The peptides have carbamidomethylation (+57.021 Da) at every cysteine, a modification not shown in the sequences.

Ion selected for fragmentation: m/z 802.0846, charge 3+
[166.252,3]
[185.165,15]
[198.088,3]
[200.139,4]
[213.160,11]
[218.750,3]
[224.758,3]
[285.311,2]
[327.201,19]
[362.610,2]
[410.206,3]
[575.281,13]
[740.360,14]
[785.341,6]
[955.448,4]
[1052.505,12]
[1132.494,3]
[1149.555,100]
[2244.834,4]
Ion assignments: y(6) = 740.360; y(8) = 955.448; y(9) = 1052.505; y(10) = 1149.555; y(10)++ = 575.281; b(2) = 213.160; b(3) = 327.201; y(2)-H2O = 200.139; a(2) = 185.165
Leading candidate: IVNISSLLENTAPPTNPYDFAK, fairly confident, 90%
Precursor mass error: -0.1 ppm; Bonds covered: 6 of 21; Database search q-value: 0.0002; Protein's organism: Verticillium dahliae

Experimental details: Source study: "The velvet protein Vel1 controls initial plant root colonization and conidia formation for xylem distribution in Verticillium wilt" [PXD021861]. Biological source: Verticillium dahliae JR2. The sample: strain: JR2; material: mycelium; medium: potato dextrose medium; time: 72 h growth; extract: GFP-Trap affinity pull-down. Enzyme used for proteolysis: trypsin. Note that the instrument was Q Exactive HF. The peak lists were processed by MaxQuant, which moves fragments of known charge to their 1+ m/z.